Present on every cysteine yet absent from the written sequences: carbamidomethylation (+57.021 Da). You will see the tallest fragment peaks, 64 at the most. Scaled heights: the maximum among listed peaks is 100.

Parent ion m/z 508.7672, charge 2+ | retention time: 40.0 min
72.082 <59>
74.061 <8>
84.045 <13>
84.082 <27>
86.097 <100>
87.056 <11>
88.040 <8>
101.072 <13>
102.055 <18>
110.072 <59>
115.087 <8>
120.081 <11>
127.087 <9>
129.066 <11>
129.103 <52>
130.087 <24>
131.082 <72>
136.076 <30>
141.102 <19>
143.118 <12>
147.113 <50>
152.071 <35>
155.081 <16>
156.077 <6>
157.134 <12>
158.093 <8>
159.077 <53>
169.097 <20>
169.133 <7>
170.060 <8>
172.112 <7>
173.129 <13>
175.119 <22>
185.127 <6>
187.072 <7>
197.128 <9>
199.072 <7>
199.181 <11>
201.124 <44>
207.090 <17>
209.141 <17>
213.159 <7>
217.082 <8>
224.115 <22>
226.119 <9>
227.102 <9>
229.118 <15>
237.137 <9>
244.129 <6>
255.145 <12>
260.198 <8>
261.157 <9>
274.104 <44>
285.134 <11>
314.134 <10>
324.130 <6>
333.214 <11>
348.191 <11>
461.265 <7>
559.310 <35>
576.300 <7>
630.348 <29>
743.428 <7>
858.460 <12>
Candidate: SADIAPESVK, 99%
Modifications: none
Chemical formula: C43H73N11O17
Calculated mass: 1015.5186 Da
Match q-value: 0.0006
Identified fragments:
- 147.113: y1
- 333.214: y3
- 559.310: y5
- 630.348: y6
- 743.428: y7
- 858.460: y8
- 159.077: b2
- 274.104: b3
- 129.103: y1-18
- 130.087: y1-17
- 131.082: a2
- 314.134: internal-PES
- 72.082: immonium V
- 84.045: immonium E-18
- 84.082: immonium K-17
- 86.097: immonium L/I
- 88.040: immonium D
- 102.055: immonium E

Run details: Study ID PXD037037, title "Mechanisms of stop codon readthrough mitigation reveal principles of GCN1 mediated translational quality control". The study's record names Caenorhabditis elegans and Homo sapiens. Protein digestion was performed with trypsin. These are HCD spectra acquired on Q Exactive HF.